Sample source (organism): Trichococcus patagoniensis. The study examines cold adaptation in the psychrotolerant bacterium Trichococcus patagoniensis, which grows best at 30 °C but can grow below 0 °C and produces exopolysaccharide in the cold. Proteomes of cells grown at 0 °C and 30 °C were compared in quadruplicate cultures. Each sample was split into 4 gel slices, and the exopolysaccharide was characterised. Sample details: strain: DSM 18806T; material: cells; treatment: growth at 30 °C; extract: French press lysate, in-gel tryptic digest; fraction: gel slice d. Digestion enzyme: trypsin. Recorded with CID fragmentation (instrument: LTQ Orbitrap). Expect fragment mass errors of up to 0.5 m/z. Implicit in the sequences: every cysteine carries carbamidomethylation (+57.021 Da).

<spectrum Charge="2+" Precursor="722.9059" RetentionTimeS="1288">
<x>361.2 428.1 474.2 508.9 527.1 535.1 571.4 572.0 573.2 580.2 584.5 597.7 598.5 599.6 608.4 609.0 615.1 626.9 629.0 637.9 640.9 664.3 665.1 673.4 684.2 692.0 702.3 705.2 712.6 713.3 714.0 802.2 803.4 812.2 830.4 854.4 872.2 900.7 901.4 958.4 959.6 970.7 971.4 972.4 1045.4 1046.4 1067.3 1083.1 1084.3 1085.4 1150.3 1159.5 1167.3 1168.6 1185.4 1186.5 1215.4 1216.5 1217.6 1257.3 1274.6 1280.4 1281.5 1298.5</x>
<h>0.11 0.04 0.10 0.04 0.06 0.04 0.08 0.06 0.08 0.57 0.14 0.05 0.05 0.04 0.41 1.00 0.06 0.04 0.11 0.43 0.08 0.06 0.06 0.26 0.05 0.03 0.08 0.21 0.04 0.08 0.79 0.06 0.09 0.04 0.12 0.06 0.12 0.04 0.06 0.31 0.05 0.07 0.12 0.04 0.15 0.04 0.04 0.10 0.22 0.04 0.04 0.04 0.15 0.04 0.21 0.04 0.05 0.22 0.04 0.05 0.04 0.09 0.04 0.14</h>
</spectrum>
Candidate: VADNSGAKEVLTIK
Confidence: 99%
Modified residues: none
Formula: C62H109N17O22
Bonds covered: 13 of 13
Measured neutral mass: 1443.797 Da
Marked peaks: y3 at 361.2, y4 at 474.2, b6-NH3 at 527.1, y11-H2O^2 at 571.4, y5 at 573.2, y11^2 at 580.2, b7 at 615.1, y12^2 at 637.9, y13^2 at 673.4, y6-H2O at 684.2, y6 at 702.3, p-H2O^2 at 714.0, y7 at 830.4, b9 at 872.2, y8 at 901.4, y9 at 958.4, y9 M+1 at 959.6, b10 at 971.4, b10 M+1 at 972.4, y10 at 1045.4, y10 M+1 at 1046.4, b11-NH3 at 1067.3, b11 at 1084.3, b11 M+1 at 1085.4, y11 at 1159.5, b12-H2O at 1167.3, b12 at 1185.4, b12 M+1 at 1186.5, y12 at 1274.6, b13-H2O at 1280.4, b13 at 1298.5